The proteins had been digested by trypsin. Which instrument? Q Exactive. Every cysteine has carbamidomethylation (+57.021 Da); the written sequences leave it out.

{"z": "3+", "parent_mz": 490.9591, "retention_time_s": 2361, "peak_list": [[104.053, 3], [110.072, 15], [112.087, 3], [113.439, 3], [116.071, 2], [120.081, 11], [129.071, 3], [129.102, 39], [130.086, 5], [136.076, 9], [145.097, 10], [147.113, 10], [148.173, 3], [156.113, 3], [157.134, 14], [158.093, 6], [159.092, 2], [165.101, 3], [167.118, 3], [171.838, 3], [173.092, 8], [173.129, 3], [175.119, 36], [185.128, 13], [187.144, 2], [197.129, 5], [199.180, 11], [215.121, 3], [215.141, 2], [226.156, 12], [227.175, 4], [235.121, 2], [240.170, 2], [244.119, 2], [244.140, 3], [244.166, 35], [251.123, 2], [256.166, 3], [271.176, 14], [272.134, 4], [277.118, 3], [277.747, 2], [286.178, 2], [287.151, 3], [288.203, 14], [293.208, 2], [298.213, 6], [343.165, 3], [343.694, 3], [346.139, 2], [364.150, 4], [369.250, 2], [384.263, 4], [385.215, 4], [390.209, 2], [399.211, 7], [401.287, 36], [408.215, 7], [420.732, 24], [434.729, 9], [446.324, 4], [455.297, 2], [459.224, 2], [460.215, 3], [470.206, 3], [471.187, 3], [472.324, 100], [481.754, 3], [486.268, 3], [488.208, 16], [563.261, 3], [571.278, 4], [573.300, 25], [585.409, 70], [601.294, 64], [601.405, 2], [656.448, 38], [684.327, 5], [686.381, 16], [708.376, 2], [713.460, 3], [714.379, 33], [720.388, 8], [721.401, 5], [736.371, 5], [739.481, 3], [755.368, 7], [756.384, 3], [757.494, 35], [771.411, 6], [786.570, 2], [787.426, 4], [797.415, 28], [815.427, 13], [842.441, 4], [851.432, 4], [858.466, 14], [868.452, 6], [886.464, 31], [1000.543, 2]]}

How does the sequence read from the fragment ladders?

The precursor at m/z 490.9591 with charge 3+ has a neutral mass of 1469.855 Da.

Beginning at water plus a proton (19.018), read the y ions from the C-terminus:
y1 175.119: +156.101 = R
y2 288.203: +113.084 = L/I
y3 401.287: +113.084 = L/I
y4 472.324: +71.037 = A
y5 585.409: +113.085 = L/I
y6 656.448: +71.039 = A
y7 757.494: +101.046 = T
How far from the last y ion to MH+? 713.37 = a gap of unknown composition

b ladder, read from the N-terminal end, beginning with a proton (1.007):
b2 272.134: +271.127 = maybe D + R; order not shown
b4 488.208: +216.074 = maybe D + T, or E + S; order not shown
b5 601.294: +113.086 = L/I
b6 714.379: +113.085 = L/I
b7 815.427: +101.048 = T
b8 886.464: +71.037 = A

Result: {271.127}{216.074}LLTALALLR, incomplete where a mass is shown. L = Leu or Ile.

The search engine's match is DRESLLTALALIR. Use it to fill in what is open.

The gap of 271.127 is DR, calculated 271.128.
The gap of 216.074 is ES, calculated 216.075.
Total: 1469.857 Da calculated, 1469.855 Da from the precursor.

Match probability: 0.99
Annotation: 112.087 = imm. R-NH3 | 145.097 = internal TA-CO | 157.134 = internal AL-CO | 158.093 = y1-NH3 | 173.092 = internal TA | 175.119 = y1 | 185.128 = internal AL | 187.144 = internal LT-CO | 197.129 = internal LT-H2O | 199.180 = internal LL-CO | 215.141 = internal LT | 227.175 = internal LL | 244.140 = a2 | 256.166 = internal ALA | 271.176 = y2-NH3 | 272.134 = b2 | 286.178 = internal LTA | 288.203 = y2 | 293.208 = y5++ | 298.213 = internal LAL | 369.250 = internal ALAL | 384.263 = y3-NH3 | 399.211 = b7-H2O++ | 401.287 = y3 | 408.215 = b7++ | 434.729 = b8-H2O++ | 455.297 = y4-NH3 | 460.215 = a4 | 471.187 = b4-NH3 | 472.324 = y4 | 486.268 = internal RESL | 488.208 = b4 | 573.300 = a5 | 585.409 = y5 | 601.294 = b5 | 656.448 = y6 | 686.381 = a6 | 714.379 = b6 | 739.481 = y7-H2O | 757.494 = y7 | 787.426 = a7 | 797.415 = b7-H2O | 815.427 = b7 | 858.466 = a8 | 868.452 = b8-H2O | 886.464 = b8